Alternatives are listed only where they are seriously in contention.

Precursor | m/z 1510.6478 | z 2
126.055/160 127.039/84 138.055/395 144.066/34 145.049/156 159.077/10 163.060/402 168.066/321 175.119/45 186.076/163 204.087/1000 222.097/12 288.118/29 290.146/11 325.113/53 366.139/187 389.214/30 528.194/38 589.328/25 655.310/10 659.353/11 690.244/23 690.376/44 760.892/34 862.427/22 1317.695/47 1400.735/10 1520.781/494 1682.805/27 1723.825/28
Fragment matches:
| m/z | ion |
|---|---|
| 138.055 | oxonium HexNAc fragment |
| 144.066 | oxonium HexNAc fragment |
| 159.077 | b2 |
| 168.066 | oxonium HexNAc-2H2O |
| 175.119 | y1 |
| 186.076 | oxonium HexNAc-H2O |
| 204.087 | oxonium HexNAc |
| 288.118 | b3 |
| 290.146 | y2 |
| 366.139 | oxonium HexHexNAc |
| 389.214 | y3 |
| 528.194 | oxonium Hex2HexNAc |
| 589.328 | y5 |
| 659.353 | Y0^2 |
| 690.376 | y6 |
| 760.892 | Y1^2 |
| 862.427 | Y2^2 |
| 1317.695 | Y0 |
| 1520.781 | Y1 |
Top candidate: TGEIN(HexNAc2Hex8)ITSIVDR - 90%
Modified residues: an N-glycan of composition HexNAc2Hex8 on N5; Calculated mass: 3019.2749 Da; Share of listed intensity explained: 75%; Backbone bonds with an ion: 7 of 11; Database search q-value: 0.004; Protein match: Desmoglein-1 (DSG1, Q02413); Neutral mass: 3019.281 Da

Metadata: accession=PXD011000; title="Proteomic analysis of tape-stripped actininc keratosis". Sample species: Homo sapiens. Sample conditions: material: skin stratum corneum (tape strip); clinical group: actinic keratosis lesion. Digestion of the proteins employed trypsin. The measurements used Q Exactive as the mass spectrometer and HCD for fragmentation.